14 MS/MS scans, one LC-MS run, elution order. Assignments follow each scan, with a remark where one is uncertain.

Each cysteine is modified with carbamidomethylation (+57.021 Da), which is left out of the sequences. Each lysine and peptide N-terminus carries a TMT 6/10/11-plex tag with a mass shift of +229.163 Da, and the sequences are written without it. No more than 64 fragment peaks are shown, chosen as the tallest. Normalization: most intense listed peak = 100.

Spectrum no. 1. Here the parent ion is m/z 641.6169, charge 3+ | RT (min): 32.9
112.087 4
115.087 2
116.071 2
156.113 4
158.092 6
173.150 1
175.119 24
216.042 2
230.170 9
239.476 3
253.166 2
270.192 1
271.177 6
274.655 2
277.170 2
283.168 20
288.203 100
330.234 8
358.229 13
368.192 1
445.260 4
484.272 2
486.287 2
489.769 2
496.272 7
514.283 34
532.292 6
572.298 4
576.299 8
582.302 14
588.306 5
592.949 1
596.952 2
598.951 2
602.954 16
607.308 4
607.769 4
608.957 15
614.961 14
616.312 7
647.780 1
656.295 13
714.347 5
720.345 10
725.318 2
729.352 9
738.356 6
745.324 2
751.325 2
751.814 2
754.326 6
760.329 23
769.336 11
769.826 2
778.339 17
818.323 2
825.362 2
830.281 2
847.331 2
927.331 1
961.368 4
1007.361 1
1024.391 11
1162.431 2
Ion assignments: y1 at 175.12, y2 at 288.20, y6 at 847.33, y7 at 961.37, y9++ at 607.77, y10++ at 656.30, b1 at 358.23, b2 at 445.26, b11++ at 818.32, y1-NH3 at 158.09, y2-H2O at 270.19, y2-NH3 at 271.18, y10-NH3++ at 647.78, b3-H3PO4 at 514.28, b7-H3PO4++ at 489.77, b11-H3PO4++ at 769.34, a1 at 330.23, precursor-H3PO4+++ at 608.96, Imm-R-NH3 at 112.09, Imm-Y(ph) at 216.04, intact tag at 230.17
Sequence: QSS(ph)PPRNNY(ph)SDLR
Certainty: 95%
Modifications: phosphorylation on S3 and phosphorylation on Y9 | Elemental formula: C71[13C]4H122N23[15N]O31P2 | Error: +0.1 ppm | Protein match: Uncharacterized protein C6orf132 (C6orf132, Q5T0Z8)

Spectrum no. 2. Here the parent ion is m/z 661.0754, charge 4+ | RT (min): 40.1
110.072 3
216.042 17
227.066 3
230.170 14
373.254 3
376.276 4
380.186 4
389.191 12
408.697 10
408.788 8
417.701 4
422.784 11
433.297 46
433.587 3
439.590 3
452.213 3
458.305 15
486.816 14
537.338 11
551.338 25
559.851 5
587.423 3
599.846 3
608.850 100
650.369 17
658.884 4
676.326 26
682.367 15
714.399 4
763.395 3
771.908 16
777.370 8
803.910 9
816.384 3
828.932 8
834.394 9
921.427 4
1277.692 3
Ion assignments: y1 at 376.28, y2 at 433.30, y3 at 676.33, y4 at 777.37, y4++ at 389.19, y5 at 834.39, y5++ at 417.70, y6 at 921.43, b1 at 587.42, b3++ at 373.25, b4++ at 422.78, b5++ at 458.31, b6++ at 486.82, b7++ at 551.34, b8++ at 608.85, b9++ at 682.37, b11++ at 803.91, y4-H2O++ at 380.19, y5-H2O at 816.38, y5-H2O++ at 408.70, y6-H2O++ at 452.21, b8-H2O++ at 599.85, Imm-Y(ph) at 216.04, intact tag at 230.17
Sequence: KTGVAGEDM(ox)QDNSGTY(ph)GK
Certainty: 99%
Modifications: oxidation on M9 and phosphorylation on Y16 | Elemental formula: C99[13C]12H181N25[15N]3O41PS | Error: +0.5 ppm | Protein match: Protein kinase C delta type (PRKCD, Q05655)

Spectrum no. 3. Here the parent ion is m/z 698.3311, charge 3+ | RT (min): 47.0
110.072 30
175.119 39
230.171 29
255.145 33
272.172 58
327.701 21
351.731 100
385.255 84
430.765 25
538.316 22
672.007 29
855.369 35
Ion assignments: y1 at 175.12, y2 at 272.17, y3 at 385.26, b2++ at 351.73, b4++ at 430.77, b6++ at 538.32, y2-NH3 at 255.15, intact tag at 230.17
Sequence: KDASSQDCY(ph)DIPR
Certainty: 95%
Modifications: phosphorylation on Y9 | Elemental formula: C79[13C]8H140N21[15N]2O32PS | Error: +0.6 ppm | Protein match: GRB2-associated-binding protein 1 (GAB1, Q13480)

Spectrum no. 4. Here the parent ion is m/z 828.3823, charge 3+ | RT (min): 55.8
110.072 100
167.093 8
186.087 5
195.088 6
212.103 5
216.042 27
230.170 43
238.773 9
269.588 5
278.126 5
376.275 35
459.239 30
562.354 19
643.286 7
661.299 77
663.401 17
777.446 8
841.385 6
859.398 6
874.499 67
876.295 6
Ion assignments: y1 at 376.28, y2 at 562.35, y3 at 663.40, y4 at 777.45, y5 at 874.50, b2 at 459.24, b4 at 661.30, b6 at 859.40, b4-H2O at 643.29, b6-H2O at 841.39, internal GH-CO at 167.09, internal GQ at 186.09, internal GH at 195.09, internal PN at 212.10, Imm-H at 110.07, Imm-Y(ph) at 216.04, intact tag at 230.17
Sequence: NDSDPTY(ph)GQQGHPNTWK
Certainty: 95%
Modifications: phosphorylation on Y7 | Elemental formula: C99[13C]8H158N27[15N]2O37P | Error: -2.8 ppm | Protein match: Lipoma-preferred partner (LPP, Q93052)

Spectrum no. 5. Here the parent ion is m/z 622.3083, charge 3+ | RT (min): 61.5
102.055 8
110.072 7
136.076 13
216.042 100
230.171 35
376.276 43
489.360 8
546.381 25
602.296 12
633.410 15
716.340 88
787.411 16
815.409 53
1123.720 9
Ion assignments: y1 at 376.28, y2 at 489.36, y3 at 546.38, y4 at 633.41, b3 at 602.30, b5 at 716.34, b6 at 815.41, a6 at 787.41, Imm-E at 102.06, Imm-Y at 136.08, Imm-Y(ph) at 216.04, intact tag at 230.17
Sequence: QEDGGVY(ph)SSSGLK
Certainty: 60%
Could also be: QEDGGVYSS(ph)SGLK, 20%; QEDGGVYS(ph)SSGLK, 20%
The fragments leave the site open.
Protein match: Tyrosine-protein kinase Fer (FER, P16591)

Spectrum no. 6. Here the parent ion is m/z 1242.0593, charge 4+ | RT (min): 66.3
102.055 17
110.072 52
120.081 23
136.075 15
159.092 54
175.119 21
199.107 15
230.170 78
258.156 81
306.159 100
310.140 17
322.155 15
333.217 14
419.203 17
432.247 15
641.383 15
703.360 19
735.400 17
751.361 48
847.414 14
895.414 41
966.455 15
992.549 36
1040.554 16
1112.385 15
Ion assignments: y1 at 175.12, y2 at 306.16, y10 at 1040.55, b2 at 432.25, b5 at 751.36, b7 at 895.41, b8 at 966.46, a1 at 333.22, internal PPD at 310.14, internal GKEP at 641.38, Imm-E at 102.06, Imm-H at 110.07, Imm-F at 120.08, Imm-Y at 136.08, Imm-W at 159.09, intact tag at 230.17
Sequence: MAGFDGSAWDEEEEEPPDHQY(ph)YNDFP(ox)GKEPPLGGVVDMR
Certainty: 25%
Could also be: MAGFDGSAW(ox)DEEEEEPPDHQY(ph)YNDFPGKEPPLGGVVDMR, 15%
The fragments leave the site open.

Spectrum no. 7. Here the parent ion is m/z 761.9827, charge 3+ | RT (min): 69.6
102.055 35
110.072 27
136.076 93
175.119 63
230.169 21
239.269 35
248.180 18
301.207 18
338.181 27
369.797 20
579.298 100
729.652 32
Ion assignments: y1 at 175.12, y2 at 338.18, b1 at 301.21, b3 at 579.30, Imm-E at 102.06, Imm-Y at 136.08, intact tag at 230.17
Sequence: AYDPDY(ph)ERAY(ph)SPEYR
Certainty: 35%
Could also be: AYDPDYERAY(ph)S(ph)PEYR, 30%; AYDPDY(ph)ERAYS(ph)PEYR, 20%
The fragments leave the site open.
Protein match: Tight junction protein 2 (TJP2, Q9UDY2)

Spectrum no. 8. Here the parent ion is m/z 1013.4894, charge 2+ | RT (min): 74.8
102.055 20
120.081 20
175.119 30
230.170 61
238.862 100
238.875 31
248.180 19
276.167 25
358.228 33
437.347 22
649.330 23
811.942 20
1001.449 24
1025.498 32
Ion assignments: y1 at 175.12, y2 at 276.17, y5 at 649.33, y8 at 1025.50, b1 at 358.23, b6 at 1001.45, Imm-E at 102.06, Imm-F at 120.08, intact tag at 230.17
Sequence: QY(ph)ATLDVYNPFETR
Certainty: 85%
Modifications: phosphorylation on Y2 | Elemental formula: C86[13C]4H134N20[15N]O30P | Error: +9.6 ppm | Protein match: Secretory carrier-associated membrane protein 3 (SCAMP3, O14828)

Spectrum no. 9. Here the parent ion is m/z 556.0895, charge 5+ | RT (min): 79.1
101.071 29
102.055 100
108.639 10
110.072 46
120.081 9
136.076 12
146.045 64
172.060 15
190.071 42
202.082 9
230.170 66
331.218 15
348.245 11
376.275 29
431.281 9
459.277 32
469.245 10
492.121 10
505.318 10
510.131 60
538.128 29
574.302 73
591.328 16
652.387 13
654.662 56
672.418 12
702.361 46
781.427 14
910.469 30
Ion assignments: y1 at 376.28, y2 at 505.32, y3 at 652.39, y4 at 781.43, y5 at 910.47, y11+++ at 654.66, b1 at 331.22, b2 at 459.28, b3 at 574.30, b4 at 702.36, a2 at 431.28, internal SN at 202.08, Imm-Q at 101.07, Imm-E at 102.06, Imm-H at 110.07, Imm-F at 120.08, Imm-Y at 136.08, intact tag at 230.17
Sequence: TQDQISNIKY(ph)HEEFEK
Certainty: 65%
Could also be: TQDQIS(ph)NIKYHEEFEK, 30%
The fragments leave the site open.
Protein match: LIM and SH3 domain protein 1 (LASP1, Q14847)

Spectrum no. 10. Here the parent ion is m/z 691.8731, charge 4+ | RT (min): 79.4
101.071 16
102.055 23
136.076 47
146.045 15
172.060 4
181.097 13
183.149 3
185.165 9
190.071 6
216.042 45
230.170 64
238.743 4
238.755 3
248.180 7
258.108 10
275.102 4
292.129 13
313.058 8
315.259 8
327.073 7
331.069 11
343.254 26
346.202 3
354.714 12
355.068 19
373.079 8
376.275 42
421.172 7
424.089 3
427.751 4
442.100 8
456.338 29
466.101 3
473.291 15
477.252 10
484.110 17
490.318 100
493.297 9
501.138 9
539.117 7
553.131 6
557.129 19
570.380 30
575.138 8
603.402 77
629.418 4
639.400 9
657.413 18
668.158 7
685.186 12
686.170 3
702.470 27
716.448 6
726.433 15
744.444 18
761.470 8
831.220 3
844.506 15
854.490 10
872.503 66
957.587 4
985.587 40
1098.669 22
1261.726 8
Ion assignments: y1 at 376.28, y2 at 490.32, y3 at 603.40, y4 at 702.47, b1 at 343.25, b2 at 456.34, b3 at 570.38, b4 at 657.41, b5 at 744.44, b6 at 872.50, b7 at 985.59, b8 at 1098.67, b9 at 1261.73, y2-NH3 at 473.29, y7-H2O++ at 493.30, b4-H2O at 639.40, b5-H2O at 726.43, b6-H2O at 854.49, a1 at 315.26, a4 at 629.42, a5 at 716.45, a6 at 844.51, a7 at 957.59, internal QE at 258.11, internal YQ at 292.13, internal Y(ph)S-H2O at 313.06, internal Y(ph)S at 331.07, internal EY(ph)-H2O at 355.07, internal EY(ph) at 373.08, internal YQE at 421.17, internal QEY(ph) at 501.14, internal EY(ph)SD at 575.14, Imm-Q at 101.07, Imm-E at 102.06, Imm-Y at 136.08, Imm-Y(ph) at 216.04, intact tag at 230.17
Sequence: LINSSQLLYQEY(ph)SDVVLNK
Certainty: 65%
Could also be: LINSSQLLYQEYS(ph)DVVLNK, 25%; LINSSQLLY(ph)QEYSDVVLNK, 5%
The fragments leave the site open.
Protein match: Rho guanine nucleotide exchange factor 5 (ARHGEF5, Q12774)

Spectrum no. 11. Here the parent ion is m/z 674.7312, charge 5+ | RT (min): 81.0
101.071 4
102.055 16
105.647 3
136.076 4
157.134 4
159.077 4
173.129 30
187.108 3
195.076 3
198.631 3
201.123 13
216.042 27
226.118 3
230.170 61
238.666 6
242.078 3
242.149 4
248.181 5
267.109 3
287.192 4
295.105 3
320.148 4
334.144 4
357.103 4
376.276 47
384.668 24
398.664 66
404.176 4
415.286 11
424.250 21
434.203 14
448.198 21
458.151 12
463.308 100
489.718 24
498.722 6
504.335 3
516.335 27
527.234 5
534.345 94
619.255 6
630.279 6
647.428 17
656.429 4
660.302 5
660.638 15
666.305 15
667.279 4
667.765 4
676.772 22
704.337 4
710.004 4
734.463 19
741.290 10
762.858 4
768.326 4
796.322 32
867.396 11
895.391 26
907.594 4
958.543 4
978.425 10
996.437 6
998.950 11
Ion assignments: y1 at 376.28, y2 at 463.31, y3 at 534.35, y4 at 647.43, y5 at 734.46, b1 at 287.19, b2 at 424.25, b3 at 667.28, b3++ at 334.14, b4 at 796.32, b4++ at 398.66, b5 at 895.39, b5++ at 448.20, b6 at 996.44, b6++ at 498.72, b7++ at 527.23, y3-H2O at 516.34, b6-H2O at 978.43, b6-H2O++ at 489.72, b9-H3PO4++ at 619.26, b10-H3PO4++ at 676.77, b11-H3PO4++ at 741.29, b14-H3PO4++ at 998.95, a4 at 768.33, a5 at 867.40, internal TG at 159.08, internal VT-CO at 173.13, internal VS at 187.11, internal VT at 201.12, internal LQ at 242.15, internal GK at 415.29, internal GKLQ at 656.43, Imm-Q at 101.07, Imm-E at 102.06, Imm-Y at 136.08, Imm-Y(ph) at 216.04, intact tag at 230.17
Sequence: GHY(ph)EVTGS(ph)DDETGKLQGSGVSLASK
Certainty: 98%
Modifications: phosphorylation on Y3 and phosphorylation on S8 | Elemental formula: C129[13C]12H230N33[15N]3O54P2 | Error: +1.5 ppm | Protein match: Neuroblast differentiation-associated protein AHNAK (AHNAK, Q09666)

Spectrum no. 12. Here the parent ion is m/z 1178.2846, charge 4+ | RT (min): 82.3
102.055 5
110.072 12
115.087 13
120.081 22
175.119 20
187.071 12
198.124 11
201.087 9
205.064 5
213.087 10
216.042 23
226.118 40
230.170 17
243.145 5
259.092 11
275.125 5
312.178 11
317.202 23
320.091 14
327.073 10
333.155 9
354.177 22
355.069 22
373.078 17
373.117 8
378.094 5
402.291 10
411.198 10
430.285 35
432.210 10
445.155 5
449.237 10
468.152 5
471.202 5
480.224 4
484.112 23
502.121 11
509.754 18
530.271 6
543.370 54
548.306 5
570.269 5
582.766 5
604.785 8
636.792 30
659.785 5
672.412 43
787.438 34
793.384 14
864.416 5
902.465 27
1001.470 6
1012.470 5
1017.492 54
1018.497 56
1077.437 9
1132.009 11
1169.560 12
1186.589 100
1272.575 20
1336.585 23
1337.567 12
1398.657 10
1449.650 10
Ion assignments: y1 at 175.12, y2 at 312.18, y3 at 449.24, y4 at 548.31, y7 at 793.38, y8 at 864.42, y10 at 1018.50, y10++ at 509.75, y12 at 1186.59, y14 at 1398.66, y21++ at 1132.01, b1 at 317.20, b2 at 430.29, b3 at 543.37, b4 at 672.41, b5 at 787.44, b6 at 902.47, b7 at 1017.49, b10 at 1336.59, b11 at 1449.65, y3-NH3 at 432.21, y10-NH3 at 1001.47, y12-NH3 at 1169.56, b10-CH4SO at 1272.58, a2 at 402.29, internal DA at 187.07, internal PQ-CO at 198.12, internal AE at 201.09, internal M(ox)G at 205.06, internal PD at 213.09, internal PQ at 226.12, internal EE at 259.09, internal HH at 275.13, internal DM(ox)G at 320.09, internal QGF at 333.16, internal PQQ at 354.18, internal EY(ph)-H2O at 355.07, internal EY(ph) at 373.08, internal CPD at 373.12, internal DDM(ox) at 378.09, internal PQQG at 411.20, internal DAEE at 445.16, internal PGAGGM at 471.20, internal QGFF at 480.22, internal EEY(ph)-H2O at 484.11, internal EEY(ph) at 502.12, Imm-E at 102.06, Imm-H at 110.07, Imm-F at 120.08, Imm-Y(ph) at 216.04, intact tag at 230.17
Sequence: SLLEDDDM(ox)GDLVDAEEY(ph)LVPQQGFFCPDPAPGAGGMVHHR
Certainty: 90%
Modifications: oxidation on M8 and phosphorylation on Y17 | Elemental formula: C198[13C]4H303N51[15N]O70PS3 | Error: +7.2 ppm | Protein match: Receptor tyrosine-protein kinase erbB-2 (ERBB2, P04626)

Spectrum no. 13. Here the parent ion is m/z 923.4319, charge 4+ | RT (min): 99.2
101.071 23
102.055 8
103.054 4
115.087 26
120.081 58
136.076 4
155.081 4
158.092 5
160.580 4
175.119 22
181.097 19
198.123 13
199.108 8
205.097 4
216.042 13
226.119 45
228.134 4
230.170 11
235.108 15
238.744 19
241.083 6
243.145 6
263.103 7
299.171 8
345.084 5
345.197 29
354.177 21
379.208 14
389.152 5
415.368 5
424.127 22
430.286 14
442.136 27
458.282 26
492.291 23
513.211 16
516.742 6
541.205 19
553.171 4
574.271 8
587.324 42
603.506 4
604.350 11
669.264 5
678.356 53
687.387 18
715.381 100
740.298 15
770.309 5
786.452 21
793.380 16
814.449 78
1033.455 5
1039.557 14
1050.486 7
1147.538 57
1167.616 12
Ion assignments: y1 at 175.12, y3 at 379.21, y4 at 492.29, y6 at 678.36, y7 at 793.38, y9 at 1050.49, y10 at 1147.54, y10++ at 574.27, b1 at 345.20, b2 at 458.28, b3 at 587.32, b4 at 715.38, b5 at 814.45, b7 at 1039.56, b8 at 1167.62, y1-NH3 at 158.09, y9-NH3 at 1033.46, y9-H2O++ at 516.74, a2 at 430.29, a4 at 687.39, a5 at 786.45, internal PT-H2O at 181.10, internal PQ-CO at 198.12, internal PT at 199.11, internal GF at 205.10, internal PQ at 226.12, internal QV at 228.13, internal FD-CO at 235.11, internal FD at 263.10, internal VQA at 299.17, internal TY(ph) at 345.08, internal PQQ at 354.18, internal PTY(ph)-H2O at 424.13, internal PTY(ph) at 442.14, internal PTY(ph)V at 541.21, internal PTY(ph)VQ at 669.26, internal PTY(ph)VQA at 740.30, Imm-Q at 101.07, Imm-E at 102.06, Imm-F at 120.08, Imm-Y at 136.08, Imm-Y(ph) at 216.04, intact tag at 230.17
Sequence: DIEQVPQQPTY(ph)VQALFDFDPQEDGELGFR
Certainty: 80%
Could also be: DIEQVPQQPT(ph)YVQALFDFDPQEDGELGFR, 20%
The fragments leave the site open.
Protein match: Growth factor receptor-bound protein 2 (GRB2, P62993)

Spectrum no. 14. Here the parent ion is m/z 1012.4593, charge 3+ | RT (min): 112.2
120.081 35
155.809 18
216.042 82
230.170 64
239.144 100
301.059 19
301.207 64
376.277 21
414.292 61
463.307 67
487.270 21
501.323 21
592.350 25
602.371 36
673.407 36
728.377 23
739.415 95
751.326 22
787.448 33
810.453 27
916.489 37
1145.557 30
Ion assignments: y1 at 376.28, y2 at 463.31, y3 at 592.35, y4 at 739.42, y5 at 810.45, b1 at 301.21, b2 at 414.29, b3 at 501.32, b4 at 602.37, b5 at 673.41, b6 at 787.45, b7 at 916.49, b9 at 1145.56, internal GY(ph) at 301.06, Imm-F at 120.08, Imm-Y(ph) at 216.04, intact tag at 230.17
Sequence: ALSTANENDGY(ph)VDMSSFNAFESK
Certainty: 50%
Could also be: ALSTANENDGYVDMSS(ph)FNAFESK, 25%; ALSTANENDGYVDMS(ph)SFNAFESK, 25%
The fragments leave the site open.
Protein match: FYVE, RhoGEF and PH domain-containing protein 5 (FGD5, Q6ZNL6)

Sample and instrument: The biological source of the sample is Homo sapiens. The study examines tyrosine kinase signaling networks downstream of HER2 inhibition in HER2-positive breast cancer cells, using a HER2-targeting DARPin, to look for a common adaptive response program. Phosphotyrosine peptides were enriched and quantified label-free by LC-MS. Sample details: material: epithelial cells; health: HER2-positive breast cancer; extract: phosphotyrosine immunoprecipitation and IMAC phosphopeptide enrichment. Protein cleavage by trypsin. Fragmentation was carried out by HCD, with Q Exactive as the instrument.